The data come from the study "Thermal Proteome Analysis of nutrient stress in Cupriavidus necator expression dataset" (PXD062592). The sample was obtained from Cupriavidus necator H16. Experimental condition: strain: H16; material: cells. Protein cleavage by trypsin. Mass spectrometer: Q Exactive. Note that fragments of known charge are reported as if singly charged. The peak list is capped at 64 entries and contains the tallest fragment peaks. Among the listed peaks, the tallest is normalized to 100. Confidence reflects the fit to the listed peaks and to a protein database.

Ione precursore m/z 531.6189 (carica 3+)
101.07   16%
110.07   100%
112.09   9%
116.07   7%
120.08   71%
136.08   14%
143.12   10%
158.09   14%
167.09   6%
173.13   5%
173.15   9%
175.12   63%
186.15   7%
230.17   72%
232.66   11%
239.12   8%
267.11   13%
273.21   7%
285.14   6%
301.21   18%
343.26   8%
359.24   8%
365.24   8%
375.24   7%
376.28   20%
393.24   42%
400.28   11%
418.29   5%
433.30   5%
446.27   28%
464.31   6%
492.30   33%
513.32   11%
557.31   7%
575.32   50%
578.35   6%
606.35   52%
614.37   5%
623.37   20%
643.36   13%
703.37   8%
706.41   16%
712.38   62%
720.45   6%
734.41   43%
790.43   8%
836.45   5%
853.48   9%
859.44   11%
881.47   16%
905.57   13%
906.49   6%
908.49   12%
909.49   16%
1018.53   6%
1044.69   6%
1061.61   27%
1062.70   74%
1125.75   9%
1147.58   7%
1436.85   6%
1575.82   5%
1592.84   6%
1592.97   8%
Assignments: 101.07 (imm Q), 110.07 (imm H), 112.09 (imm R-17), 120.08 (imm F), 136.08 (imm Y), 158.09 (y1-17), 175.12 (y1), 230.17 (intact tag), 239.12 (int HE-28), 267.11 (int HE), 285.14 (int FH), 365.24 (a1), 375.24 (y3), 393.24 (b1), 446.27 (y4), 464.31 (a2), 492.30 (b2), 557.31 (y5-18), 575.32 (y5), 578.35 (a3), 606.35 (b3), 706.41 (a4), 712.38 (y6), 734.41 (b4), 853.48 (a5), 859.44 (y7), 881.47 (b5), 1018.53 (b6), 1147.58 (b7), 1592.84 (precursor)
Proposed peptide: [+229.1629]-YVNQFHEATVR
Chance of being right: 0.99
Formula: C69[13C]4H110N19[15N]O20 | Calculated monoisotopic mass: 1591.8310 Da | Error: +2.4 ppm | Cleavages seen: 9 of 10 | Organism: Cupriavidus necator | Stretches of unproven order: T9-V10